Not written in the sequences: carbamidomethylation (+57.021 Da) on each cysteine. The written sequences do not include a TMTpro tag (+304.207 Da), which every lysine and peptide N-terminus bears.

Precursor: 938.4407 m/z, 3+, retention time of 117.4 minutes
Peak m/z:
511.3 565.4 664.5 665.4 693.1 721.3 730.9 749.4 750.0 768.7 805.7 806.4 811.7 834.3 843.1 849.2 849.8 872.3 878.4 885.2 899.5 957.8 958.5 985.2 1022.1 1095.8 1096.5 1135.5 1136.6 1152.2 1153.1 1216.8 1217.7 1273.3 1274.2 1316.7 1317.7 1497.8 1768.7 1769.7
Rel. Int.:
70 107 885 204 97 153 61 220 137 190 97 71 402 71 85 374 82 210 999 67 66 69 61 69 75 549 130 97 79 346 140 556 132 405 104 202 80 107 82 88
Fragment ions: y4+ = 511.3, b2+ = 565.4, b3+ = 664.5, b3+ isotope = 665.4, b9++ = 693.1, b10++ = 749.4, y7+ = 899.5, b13++ = 957.8, b14++ = 1022.1, b15++ = 1095.8, b16++ = 1152.2, b17++ = 1216.8, b18++ = 1273.3, y10+ or b19++ = 1316.7, b10+ = 1497.8
Putative IDs:
1) FLVPDM(ox)MDDICQEQFLELSY, probability 0.45
2) FLVPDMM(ox)DDICQEQFLELSY, probability 0.40
Source protein: KH domain-containing, RNA-binding, signal transduction-associated protein 1 (KHDRBS1, Q07666) | Location: 254-273 | Neutral mass: 2812.300 Da

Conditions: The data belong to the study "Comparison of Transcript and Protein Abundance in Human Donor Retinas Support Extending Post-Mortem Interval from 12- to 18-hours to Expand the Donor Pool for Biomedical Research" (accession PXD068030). The material is from Homo sapiens. Sample details: material: retina (macular punch inferior to fovea); mixed in multiplex: post-mortem interval 12 h and 18 h, 7 donors; fraction: high pH fraction 23% acetonitrile. Proteins were proteolysed with trypsin. Fragment spectra were generated by CID and measured on Orbitrap Eclipse. The fragment scans are low resolution (about ±0.5 m/z).